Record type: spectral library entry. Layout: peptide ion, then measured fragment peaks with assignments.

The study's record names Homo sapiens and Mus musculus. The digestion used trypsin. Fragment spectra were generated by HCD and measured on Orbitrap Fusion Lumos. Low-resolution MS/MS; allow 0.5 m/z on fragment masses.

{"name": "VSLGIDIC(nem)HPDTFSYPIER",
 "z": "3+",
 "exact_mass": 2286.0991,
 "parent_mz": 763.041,
 "peak_list": [[159.1,27,"a_2"],[171.1,16],[173.2,17],[175.2,10,"y_1"],[187.1,29,"b_2"],[199.2,8],[201.2,25],[212.1,11],[227.2,22],[229.2,21],[255.2,10],[258.2,16],[282.2,13,"b_3-H2O"],[286.2,11,"y_2-H2O"],[340.3,9],[357.2,8,"b_4"],[359.2,10],[371.2,11],[441.2,12],[458.4,9],[488.3,8],[514.4,29,"y_4"],[522.9,31],[587.4,16],[615.2,16],[681.5,22,"y_11^2"],[686.4,16],[736.4,9],[765.4,8],[785.3,10],[795.4,12,"y_12^2"],[833.5,12],[841.3,11],[851.7,9,"y_13^2"],[852.5,20],[877.5,8],[881.8,14],[909.7,68,"y_14^2"],[910.5,27],[911.4,11],[947.6,10],[948.6,8],[954.5,8],[964.5,9],[965.8,11],[966.6,23],[994.7,100,"y_16^2"],[995.5,30],[1012.6,12,"y_8"],[1044.6,46],[1045.6,23],[1046.6,8],[1051.3,51,"y_17^2"],[1052.1,21],[1094.8,46,"y_18^2"],[1095.6,21],[1127.5,9,"y_9"],[1128.6,8],[1224.6,97,"y_10"],[1225.6,65,"y_10 M+1"],[1226.6,20],[1361.7,19,"y_11"],[1362.8,8,"y_11 M+1"],[1589.8,9,"y_12"]]}
Confidence: firm

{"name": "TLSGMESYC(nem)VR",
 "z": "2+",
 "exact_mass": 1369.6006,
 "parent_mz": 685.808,
 "peak_list": [[120.1,5],[128.1,14],[129.1,11],[130.1,5],[136.1,9,"imm. Y"],[143.2,6],[175.2,16,"y_1"],[183.2,5],[187.1,100,"a_2"],[188.1,6],[197.3,4,"b_2-H2O"],[200.1,7],[213.2,5],[215.1,30,"b_2"],[233.1,5],[243.2,5],[261.1,9],[271.2,20],[272.2,11],[302.2,6,"b_3"],[341.2,4,"b_4-H2O"],[342.2,5,"b_4-NH3"],[362.2,6],[370.2,13],[433.3,9],[444.2,6],[485.3,5,"y_3-NH3"],[502.3,9,"y_3"],[548.8,6],[561.2,5],[562.3,6],[572.3,5],[573.3,6],[576.6,5],[577.5,6],[583.4,4],[600.4,5],[601.3,5],[621.3,8],[633.3,5],[658.8,7],[663.5,6],[665.4,10,"y_4"],[667.6,5],[668.4,6],[676.5,19],[677.4,7],[752.3,28,"y_5"],[753.4,11,"y_5 M+1"],[839.4,19],[881.4,35,"y_6"],[882.3,14,"y_6 M+1"],[1002.5,26],[1012.4,13,"y_7"],[1013.5,6,"y_7 M+1"],[1029.5,5],[1069.4,28,"y_8"],[1070.5,15,"y_8 M+1"],[1101.5,11],[1139.5,5,"y_9-NH3"],[1142.5,4],[1156.5,97,"y_9"],[1157.5,49,"y_9 M+1"],[1158.4,5]]}
Confidence: firm

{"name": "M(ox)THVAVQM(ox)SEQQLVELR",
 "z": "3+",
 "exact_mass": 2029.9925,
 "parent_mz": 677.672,
 "peak_list": [[175.2,26,"y_1"],[199.1,29],[217.1,23],[288.3,58,"y_2"],[343.2,20],[386.2,39,"b_3"],[392.4,29,"b_7^2"],[411.1,22],[417.3,58,"y_3"],[426.2,25],[438.3,20],[457.3,32],[465.7,24,"b_8^2"],[466.6,35],[468.2,21],[485.4,21],[491.4,23],[492.2,22],[500.6,31],[516.3,59,"y_4"],[517.2,22,"y_4 M+1"],[556.4,50,"b_5"],[557.2,21,"b_5 M+1"],[565.6,44],[570.3,61],[571.2,26],[593.3,26],[604.4,25],[619.5,21],[629.4,71,"y_5"],[630.5,26,"y_5 M+1"],[638.4,26],[655.3,65,"b_6"],[656.4,36,"b_6 M+1"],[660.5,29],[661.3,26],[669.4,34],[698.4,23],[699.6,20],[732.4,20],[740.5,30,"y_6-NH3"],[757.5,88,"y_6"],[758.5,38],[783.4,100,"b_7"],[784.4,30,"b_7 M+1"],[785.5,38],[818.4,43],[868.5,56,"y_7-NH3"],[870.5,29],[873.5,23],[874.8,24],[885.6,97,"y_7"],[886.5,57,"y_7 M+1"],[899.5,21],[930.1,27],[931.4,27],[932.5,34],[933.4,25],[981.5,20],[999.5,28,"b_9-H2O"],[1014.6,21,"y_8"],[1015.5,27],[1101.6,39,"y_9"],[1248.6,22,"y_10"]]}
Confidence: firm